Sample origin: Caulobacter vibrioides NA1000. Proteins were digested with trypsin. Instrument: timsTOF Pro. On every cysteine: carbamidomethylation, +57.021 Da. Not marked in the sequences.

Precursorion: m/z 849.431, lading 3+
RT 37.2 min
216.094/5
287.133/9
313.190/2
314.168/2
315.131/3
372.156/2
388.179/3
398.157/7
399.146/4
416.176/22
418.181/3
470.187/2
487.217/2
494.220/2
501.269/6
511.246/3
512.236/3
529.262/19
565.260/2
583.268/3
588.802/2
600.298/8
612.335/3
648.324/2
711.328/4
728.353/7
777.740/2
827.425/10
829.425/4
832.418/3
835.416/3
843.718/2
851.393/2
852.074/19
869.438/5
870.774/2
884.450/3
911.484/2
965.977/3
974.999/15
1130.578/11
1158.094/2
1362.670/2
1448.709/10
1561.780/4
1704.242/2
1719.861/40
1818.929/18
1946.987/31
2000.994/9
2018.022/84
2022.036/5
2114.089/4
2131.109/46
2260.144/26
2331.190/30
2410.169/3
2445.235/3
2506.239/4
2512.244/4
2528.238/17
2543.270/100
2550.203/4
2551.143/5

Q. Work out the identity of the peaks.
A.
588.802	y11^2
1448.709	y14 +SAN
1561.780	y15 +I
1719.861	y17 +GT
1818.929	y18 +V
1946.987	y19 +Q
2018.022	y20 +A
2131.109	y21 +I
2260.144	y22 +E
1130.578	y22^2
2331.190	y23 +A
2445.235	y24 +N
216.094	b2 +TN
287.133	b3 +A
416.176	b4 +E
529.262	b5 +I
600.298	b6 +A
728.353	b7 +Q
827.425	b8 +V
884.450	b9 +G
2000.994	y20-17
2114.089	y21-17
399.146	b4-17
511.246	b5-18
512.236	b5-17
583.268	b6-17
711.328	b7-17
501.269	a5
313.190	internal-IAQ
315.131	internal-NAE

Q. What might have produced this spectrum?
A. TNAEIAQVGTISANGDKEVGEMIAK [99%]

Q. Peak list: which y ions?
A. y11, y14, y15, y17, y18, y19, y20, y21, y22, y23 and y24.

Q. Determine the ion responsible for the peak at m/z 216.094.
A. Peak at m/z 216.094, assigned b2: the first 2 residues (TN), charge 1+.

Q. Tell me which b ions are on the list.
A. b2, b3, b4, b5, b6, b7, b8 and b9.